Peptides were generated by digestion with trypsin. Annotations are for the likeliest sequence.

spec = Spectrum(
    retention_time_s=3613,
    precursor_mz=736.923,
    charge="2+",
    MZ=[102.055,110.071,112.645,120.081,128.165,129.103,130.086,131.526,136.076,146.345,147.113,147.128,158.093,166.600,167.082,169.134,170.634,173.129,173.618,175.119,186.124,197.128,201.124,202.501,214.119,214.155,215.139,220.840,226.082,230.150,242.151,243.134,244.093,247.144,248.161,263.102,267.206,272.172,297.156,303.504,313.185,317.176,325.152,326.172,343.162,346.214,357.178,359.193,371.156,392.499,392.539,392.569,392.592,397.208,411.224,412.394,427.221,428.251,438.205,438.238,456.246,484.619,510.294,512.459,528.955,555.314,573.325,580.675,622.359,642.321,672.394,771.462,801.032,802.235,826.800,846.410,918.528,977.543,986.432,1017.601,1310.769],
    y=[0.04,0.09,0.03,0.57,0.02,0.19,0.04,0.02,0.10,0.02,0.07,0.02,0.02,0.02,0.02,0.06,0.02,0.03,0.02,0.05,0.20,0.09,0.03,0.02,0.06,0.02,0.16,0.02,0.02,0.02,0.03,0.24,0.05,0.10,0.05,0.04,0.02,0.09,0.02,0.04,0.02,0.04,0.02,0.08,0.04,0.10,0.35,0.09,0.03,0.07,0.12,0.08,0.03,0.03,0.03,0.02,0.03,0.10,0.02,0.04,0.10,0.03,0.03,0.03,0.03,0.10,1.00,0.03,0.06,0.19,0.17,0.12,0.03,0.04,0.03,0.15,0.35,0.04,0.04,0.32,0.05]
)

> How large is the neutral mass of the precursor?
Using (m/z − 1.00728) × 2, the mass is 1471.831 Da.

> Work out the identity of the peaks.
102.055 -> imm(E), 120.081 -> imm(F), 129.103 -> y1-H2O, 130.086 -> y1-NH3, 147.113 -> y1, 169.134 -> internal-VP-CO, 186.124 -> internal-NV-CO, 197.128 -> internal-VP, 214.119 -> internal-NV, 215.139 -> a2, 226.082 -> internal-EN-H2O, 230.150 -> y2-H2O, 243.134 -> b2, 244.093 -> internal-EN, 247.144 -> internal-VF, 248.161 -> y2, 313.185 -> internal-NVV, 325.152 -> internal-ENV-H2O, 326.172 -> internal-PVE, 343.162 -> internal-ENV, 346.214 -> internal-VVF, 357.178 -> b3, 359.193 -> y3-H2O, 427.221 -> internal-PVET, 428.251 -> a4, 438.238 -> b4-H2O, 456.246 -> b4, 555.314 -> b5, 573.325 -> y5, 672.394 -> y6, 771.462 -> y7, 918.528 -> y8, 1017.601 -> y9

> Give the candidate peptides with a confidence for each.
LENVVFVVPVETK (confidence 0.99)

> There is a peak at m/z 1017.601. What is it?
m/z 1017.601 is due to y9, that is, the last 9 residues (VFVVPVETK), charge 1+.

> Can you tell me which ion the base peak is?
The identity of the m/z 573.325 peak is y5: the last 5 residues (PVETK), charge 1+.